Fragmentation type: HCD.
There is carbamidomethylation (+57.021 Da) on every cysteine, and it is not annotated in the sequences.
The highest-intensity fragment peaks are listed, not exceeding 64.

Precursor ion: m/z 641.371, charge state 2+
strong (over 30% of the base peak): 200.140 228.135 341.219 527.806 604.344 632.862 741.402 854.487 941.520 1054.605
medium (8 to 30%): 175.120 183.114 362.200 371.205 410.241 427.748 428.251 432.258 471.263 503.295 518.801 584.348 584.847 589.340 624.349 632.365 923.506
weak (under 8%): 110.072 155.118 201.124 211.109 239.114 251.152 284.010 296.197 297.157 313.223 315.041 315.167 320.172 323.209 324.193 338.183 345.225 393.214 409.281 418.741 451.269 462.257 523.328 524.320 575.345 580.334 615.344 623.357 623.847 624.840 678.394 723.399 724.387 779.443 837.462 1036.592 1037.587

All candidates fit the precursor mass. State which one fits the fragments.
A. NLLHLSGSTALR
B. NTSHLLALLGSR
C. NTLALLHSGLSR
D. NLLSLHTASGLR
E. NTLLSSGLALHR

It is D, NLLSLHTASGLR. The b and y ions that match come to 12 for A, 3 for B, 3 for C, 19 for D and 2 for E.

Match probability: 99%
Peak identities: 110.072 is imm. H | 175.120 is y1 | 183.114 is int. LS-18 | 200.140 is a2 | 201.124 is int. LS | 211.109 is b2-17 | 228.135 is b2 | 239.114 is int. HT | 251.152 is int. LH | 313.223 is a3 | 320.172 is int. SLH-18 | 323.209 is b3-18 | 324.193 is b3-17 | 338.183 is int. SLH | 341.219 is b3 | 345.225 is y3 | 362.200 is y7-18^2 | 371.205 is y7^2 | 410.241 is b4-18 | 418.741 is y8-18^2 | 427.748 is y8^2 | 428.251 is b4 | 432.258 is y4 | 451.269 is int. LSLH | 462.257 is y9-18^2 | 471.263 is y9^2 | 503.295 is y5 | 518.801 is y10-18^2 | 523.328 is b5-18 | 527.806 is y10^2 | 575.345 is y11-18^2 | 584.348 is y11^2 | 584.847 is y11^2 iso1 | 604.344 is y6 | 632.365 is parent-18^2 | 632.862 is parent-17^2 | 678.394 is b6 | 723.399 is y7-18 | 741.402 is y7 | 779.443 is b7 | 837.462 is y8-17 | 854.487 is y8 | 923.506 is y9-18 | 941.520 is y9 | 1036.592 is y10-18 | 1037.587 is y10-17 | 1054.605 is y10